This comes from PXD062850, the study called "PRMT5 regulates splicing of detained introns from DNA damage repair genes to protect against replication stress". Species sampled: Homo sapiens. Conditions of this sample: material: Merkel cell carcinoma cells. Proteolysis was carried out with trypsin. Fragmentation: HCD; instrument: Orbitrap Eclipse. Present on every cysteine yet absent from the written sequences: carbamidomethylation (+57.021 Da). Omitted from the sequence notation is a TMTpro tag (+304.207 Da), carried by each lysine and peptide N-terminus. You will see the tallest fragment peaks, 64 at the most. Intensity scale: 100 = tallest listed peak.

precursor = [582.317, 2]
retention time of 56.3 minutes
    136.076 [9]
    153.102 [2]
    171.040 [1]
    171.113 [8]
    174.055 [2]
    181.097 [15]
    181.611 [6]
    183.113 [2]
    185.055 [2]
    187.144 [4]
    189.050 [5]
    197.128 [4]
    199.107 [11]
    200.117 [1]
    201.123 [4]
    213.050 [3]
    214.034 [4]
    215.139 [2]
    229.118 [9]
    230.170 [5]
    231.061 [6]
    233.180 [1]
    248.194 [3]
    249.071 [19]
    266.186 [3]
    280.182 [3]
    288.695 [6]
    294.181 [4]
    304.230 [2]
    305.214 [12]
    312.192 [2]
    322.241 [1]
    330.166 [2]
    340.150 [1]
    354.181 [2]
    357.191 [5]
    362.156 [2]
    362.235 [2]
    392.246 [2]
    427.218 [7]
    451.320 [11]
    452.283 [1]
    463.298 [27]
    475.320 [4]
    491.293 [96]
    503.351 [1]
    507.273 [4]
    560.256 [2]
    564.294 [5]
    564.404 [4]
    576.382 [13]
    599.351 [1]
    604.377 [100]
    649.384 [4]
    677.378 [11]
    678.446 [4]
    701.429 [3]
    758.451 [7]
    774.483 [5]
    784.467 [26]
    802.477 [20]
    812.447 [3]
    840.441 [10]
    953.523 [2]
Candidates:
1) WLPTIDD, probability 0.90
Chemical formula: C48[13C]7H83N9[15N]2O16
Calculated mass: 1162.6195 Da
Bond coverage: 5 of 6
Taxon: Homo sapiens
Observed mass: 1162.619 Da
Peptide ends: one end was not made by the enzyme
Order taken from the database: none
Marked peaks: 604.377: b2, 491.293: b1, 463.298: a1, 784.467: b4-H2O, 802.477: b4, 249.071: y2, 181.097: PT-H2O internal, 576.382: a2, 305.214: whole tag, 199.107: PT internal, 229.118: ID internal, 171.113: PT-CO internal, 427.218: PTID internal, 231.061: y2-H2O, 774.483: a4, 294.181: LPT-H2O internal, 187.144: TI-CO internal, 201.123: ID-CO internal, 197.128: TI-H2O internal, 701.429: b3, 312.192: LPT internal, 560.256: y5, 330.166: TID internal, 362.156: y3, 215.139: TI internal